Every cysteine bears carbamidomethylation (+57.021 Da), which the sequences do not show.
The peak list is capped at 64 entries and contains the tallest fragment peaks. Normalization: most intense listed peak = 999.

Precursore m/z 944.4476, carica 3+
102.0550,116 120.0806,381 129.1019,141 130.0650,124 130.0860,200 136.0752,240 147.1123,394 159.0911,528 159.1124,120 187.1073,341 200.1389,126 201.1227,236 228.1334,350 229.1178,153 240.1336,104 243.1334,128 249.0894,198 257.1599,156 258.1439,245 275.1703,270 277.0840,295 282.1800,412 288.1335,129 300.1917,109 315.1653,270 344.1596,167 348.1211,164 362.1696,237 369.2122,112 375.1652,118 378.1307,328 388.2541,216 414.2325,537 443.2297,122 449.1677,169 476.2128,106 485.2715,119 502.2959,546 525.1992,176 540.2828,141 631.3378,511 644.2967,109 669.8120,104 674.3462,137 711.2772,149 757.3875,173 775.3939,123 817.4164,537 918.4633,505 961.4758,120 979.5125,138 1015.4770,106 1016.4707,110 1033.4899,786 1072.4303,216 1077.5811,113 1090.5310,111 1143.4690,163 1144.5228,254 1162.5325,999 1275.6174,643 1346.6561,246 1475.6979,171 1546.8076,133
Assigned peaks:
147.11 y1
275.17 y2
388.25 y3
502.30 y4
631.34 y5
817.42 y6
918.46 y7
1033.49 y8
1162.53 y9
1275.62 y10
1346.66 y11
1475.70 y12
187.11 b2
300.19 b3
414.23 b4
674.35 b6
775.39 b7
961.48 b8
129.10 y1-H2O
130.09 y1-NH3
257.16 y2-H2O
258.14 y2-NH3
485.27 y4-NH3
1015.48 y8-H2O
1016.47 y8-NH3
1144.52 y9-H2O
282.18 b3-H2O
757.39 b7-H2O
1090.53 b9-H2O
159.11 a2
200.14 internal-IN-CO
201.12 internal-SI
228.13 internal-IN
243.13 internal-LE
249.09 internal-TM(ox)
277.08 internal-M(ox)E
288.13 internal-TW
315.17 internal-SIN
344.16 internal-PYT-H2O
348.12 internal-M(ox)EA
362.17 internal-PYT
375.17 internal-NPY
378.13 internal-TM(ox)E
449.17 internal-TM(ox)EA
476.21 internal-NPYT
525.20 internal-FTM(ox)E
102.06 immonium E
120.08 immonium F
136.08 immonium Y
159.09 immonium W
Hits:
1. VSINPYTWFTM(ox)EALEDTWENLQK - 0.99
PTMs: oxidation on M11; Error: +1.8 ppm; Share of listed intensity explained: 88%; Bonds covered: 18 of 22; Neutral mass: 2830.321 Da; Residues whose order the peaks leave open: V1-S2, P5-Y6, F9-M11

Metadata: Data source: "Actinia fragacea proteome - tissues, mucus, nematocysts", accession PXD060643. Species sampled: Actinia fragacea. Experimental condition: material: nematocysts; extract: SDT buffer protein extract, trypsin digest. The proteins underwent trypsin digestion. Note that the instrument was Q Exactive HF.